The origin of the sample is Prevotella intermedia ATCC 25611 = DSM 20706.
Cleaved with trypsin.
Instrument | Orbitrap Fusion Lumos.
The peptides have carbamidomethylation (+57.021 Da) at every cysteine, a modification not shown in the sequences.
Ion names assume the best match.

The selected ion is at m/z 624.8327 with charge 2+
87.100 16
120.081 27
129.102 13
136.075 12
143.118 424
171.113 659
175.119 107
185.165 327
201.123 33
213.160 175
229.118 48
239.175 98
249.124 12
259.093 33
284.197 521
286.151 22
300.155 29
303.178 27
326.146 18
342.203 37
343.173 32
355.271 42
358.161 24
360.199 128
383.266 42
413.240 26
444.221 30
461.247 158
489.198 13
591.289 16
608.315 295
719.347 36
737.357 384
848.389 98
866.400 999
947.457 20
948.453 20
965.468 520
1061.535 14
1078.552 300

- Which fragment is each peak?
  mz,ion
175.119,y1 +R
303.178,y2 +Q
360.199,y3 +G
461.247,y4 +T
608.315,y5 +F
737.357,y6 +E
866.400,y7 +E
965.468,y8 +V
1078.552,y9 +L
171.113,b2 +AV
284.197,b3 +L
383.266,b4 +V
286.151,y2-17
343.173,y3-17
444.221,y4-17
591.289,y5-17
719.347,y6-18
848.389,y7-18
947.457,y8-18
1061.535,y9-17
143.118,a2
355.271,a4
185.165,internal VL-28
201.123,internal VE-28
213.160,internal VL
229.118,internal VE
249.124,internal FT
259.093,internal EE
342.203,internal LVE
358.161,internal VEE
120.081,F immonium
948.453,y8-18 isotope

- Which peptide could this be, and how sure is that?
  {"AVLVEEFTGQR": "firm"}

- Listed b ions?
  b2, b3 and b4.

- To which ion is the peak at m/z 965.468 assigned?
  The signal at m/z 965.468 corresponds to y8, namely the last 8 residues (VEEFTGQR), charge 1+.

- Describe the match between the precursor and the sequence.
  Error -0.1 ppm vs. calculated m/z 624.8328.

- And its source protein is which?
  Outer membrane protein Omp28 (CTM58_08620, A0A2M8TW29), residues 39 to 49 (not unique: other genes encoding it, 1).